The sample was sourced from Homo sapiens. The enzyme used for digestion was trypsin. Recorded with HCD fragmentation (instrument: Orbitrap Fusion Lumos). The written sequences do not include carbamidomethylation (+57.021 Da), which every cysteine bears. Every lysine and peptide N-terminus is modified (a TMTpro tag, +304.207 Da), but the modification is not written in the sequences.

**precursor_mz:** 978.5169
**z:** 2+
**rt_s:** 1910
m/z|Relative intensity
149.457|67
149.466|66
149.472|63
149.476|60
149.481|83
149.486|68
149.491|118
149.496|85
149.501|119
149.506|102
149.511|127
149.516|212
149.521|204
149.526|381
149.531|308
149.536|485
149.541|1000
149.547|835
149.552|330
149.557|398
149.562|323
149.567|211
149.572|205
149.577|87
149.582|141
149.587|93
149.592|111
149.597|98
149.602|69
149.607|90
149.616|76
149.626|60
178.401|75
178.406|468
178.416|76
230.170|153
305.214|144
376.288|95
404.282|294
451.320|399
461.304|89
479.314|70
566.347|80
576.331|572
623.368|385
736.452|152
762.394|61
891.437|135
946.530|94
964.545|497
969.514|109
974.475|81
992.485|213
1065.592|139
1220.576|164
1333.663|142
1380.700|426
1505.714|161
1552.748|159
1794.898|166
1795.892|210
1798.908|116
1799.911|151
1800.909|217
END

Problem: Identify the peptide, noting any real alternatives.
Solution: VGN(deam)GEETPMIGDK
Confidence in the match: firm
Competing matches: -

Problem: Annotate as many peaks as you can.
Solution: 451.320 y1, 566.347 y2, 623.368 y3, 736.452 y4, 964.545 y6, 1065.592 y7, 1380.700 y10, 1552.748 y12, 404.282 b1, 461.304 b2, 576.331 b3, 762.394 b5, 891.437 b6, 992.485 b7, 1220.576 b9, 1333.663 b10, 1505.714 b12, 946.530 y6-H2O, 974.475 b7-H2O, 376.288 a1, 969.514 precursor-H2O²⁺, 305.214 tag ion

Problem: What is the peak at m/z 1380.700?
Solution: The peak at m/z 1380.700 belongs to y10, i.e. the last 10 residues (GEETPMIGDK), charge 1+.

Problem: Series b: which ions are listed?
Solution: b1, b2, b3, b5, b6, b7, b9, b10 and b12.